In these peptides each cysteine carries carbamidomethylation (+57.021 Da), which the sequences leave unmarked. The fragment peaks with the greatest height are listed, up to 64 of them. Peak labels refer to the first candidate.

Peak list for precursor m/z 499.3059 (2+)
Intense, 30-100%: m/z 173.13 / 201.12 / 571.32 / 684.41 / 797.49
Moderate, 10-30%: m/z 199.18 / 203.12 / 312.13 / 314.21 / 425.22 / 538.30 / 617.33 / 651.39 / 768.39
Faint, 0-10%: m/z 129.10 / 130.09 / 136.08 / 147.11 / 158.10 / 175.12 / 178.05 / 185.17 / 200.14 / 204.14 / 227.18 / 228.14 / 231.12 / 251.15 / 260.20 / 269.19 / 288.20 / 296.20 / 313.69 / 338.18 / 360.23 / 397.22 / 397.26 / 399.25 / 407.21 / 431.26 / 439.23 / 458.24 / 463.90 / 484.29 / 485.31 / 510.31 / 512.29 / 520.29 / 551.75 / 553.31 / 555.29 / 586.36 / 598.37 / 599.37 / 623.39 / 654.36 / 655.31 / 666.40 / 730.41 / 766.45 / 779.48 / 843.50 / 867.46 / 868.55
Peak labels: 147.11 y1 +K, 260.20 y2 +I, 397.26 y3 +H, 484.29 y4 +S, 571.32 y5 +S, 684.41 y6 +L, 797.49 y7 +L, 399.25 y7++, 201.12 b2 +SL, 314.21 b3 +L, 129.10 y1-H2O, 130.09 y1-NH3, 553.31 y5-H2O, 666.40 y6-H2O, 779.48 y7-H2O, 296.20 b3-H2O, 173.13 a2, 199.18 int(LL-CO), 227.18 int(LL), 251.15 int(HI), 312.13 int(SSH), 338.18 int(SHI), 425.22 int(LSSH)
Peptide candidates:
#1 SLLLSSHIK - 0.99
PTMs: none
Elemental formula: C45H80N12O13
Measured neutral mass: 996.597 Da
Order not shown by the fragments: S1-L2

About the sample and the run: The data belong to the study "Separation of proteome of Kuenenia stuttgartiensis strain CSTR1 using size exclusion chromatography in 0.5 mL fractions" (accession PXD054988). Taxon: Candidatus Kuenenia stuttgartensis. Experimental condition: run type: fraction series; strain: CSTR1; material: cell extract; extract: size exclusion fraction F3 (0.5 mL); fraction: F3. Proteins were subjected to digestion with trypsin. Spectra were recorded on Orbitrap Fusion using HCD fragmentation.